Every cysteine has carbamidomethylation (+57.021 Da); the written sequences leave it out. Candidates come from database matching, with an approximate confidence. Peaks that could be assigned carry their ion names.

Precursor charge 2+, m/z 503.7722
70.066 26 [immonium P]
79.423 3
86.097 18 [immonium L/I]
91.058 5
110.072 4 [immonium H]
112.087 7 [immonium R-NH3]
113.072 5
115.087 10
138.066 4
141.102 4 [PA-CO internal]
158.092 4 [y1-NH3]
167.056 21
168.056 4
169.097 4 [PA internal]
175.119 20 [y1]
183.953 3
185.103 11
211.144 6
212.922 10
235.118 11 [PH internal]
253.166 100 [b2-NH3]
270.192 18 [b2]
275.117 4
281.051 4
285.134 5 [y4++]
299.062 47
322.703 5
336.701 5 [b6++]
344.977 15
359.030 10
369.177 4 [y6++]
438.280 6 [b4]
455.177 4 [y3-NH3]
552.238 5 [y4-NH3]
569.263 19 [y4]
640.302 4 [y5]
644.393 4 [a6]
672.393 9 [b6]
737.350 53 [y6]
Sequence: LRPAPHCR - confident, 98%
Molecular formula: C42H71N17O10S
Calculated monoisotopic mass: 1005.5291 Da
Intensity explained: 67%
Protein match: Uncharacterized conserved protein, DUF2126 family (SAMN04488557_3179, A0A1I7NS88)
Observed mass: 1005.530 Da
Order not shown by the fragments: L1-R2, P5-H6

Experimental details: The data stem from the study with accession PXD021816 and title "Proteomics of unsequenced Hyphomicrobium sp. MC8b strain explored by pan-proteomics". The biological material was derived from Hyphomicrobium sp. MC8b. The sample: strain: MC8b; material: cells; medium: mineral minimal medium; time: exponential phase; genome: PRJEB40967. Protease used: trypsin. Measurements were performed with Q Exactive HF as the instrument.